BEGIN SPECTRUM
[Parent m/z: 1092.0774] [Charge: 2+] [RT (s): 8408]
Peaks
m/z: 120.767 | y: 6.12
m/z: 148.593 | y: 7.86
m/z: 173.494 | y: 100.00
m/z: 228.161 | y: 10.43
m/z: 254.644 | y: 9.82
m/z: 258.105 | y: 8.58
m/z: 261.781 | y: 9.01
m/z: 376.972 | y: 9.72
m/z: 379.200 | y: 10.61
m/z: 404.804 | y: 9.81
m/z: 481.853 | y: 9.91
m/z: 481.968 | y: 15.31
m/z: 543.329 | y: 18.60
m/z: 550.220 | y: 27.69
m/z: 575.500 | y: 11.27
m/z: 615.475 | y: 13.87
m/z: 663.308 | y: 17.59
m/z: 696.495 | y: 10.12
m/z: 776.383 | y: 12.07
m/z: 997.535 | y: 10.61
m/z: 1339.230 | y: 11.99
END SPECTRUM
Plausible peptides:
#1 (fo)-TYQELLVNQNPIAQPLASR - possible, 40%
Measured neutral mass: 2182.140 Da
Assignments:
550.220 → b4
543.329 → y5
663.308 → b5
776.383 → b6

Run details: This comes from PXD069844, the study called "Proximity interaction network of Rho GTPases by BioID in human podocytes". The biological material was derived from Homo sapiens. Sample details: material: immortalized podocytes, streptavidin pulldown; treatment: BioID bait Cdc42; genotype: wild type. The proteins were cleaved with trypsin. Acquired on Orbitrap Fusion.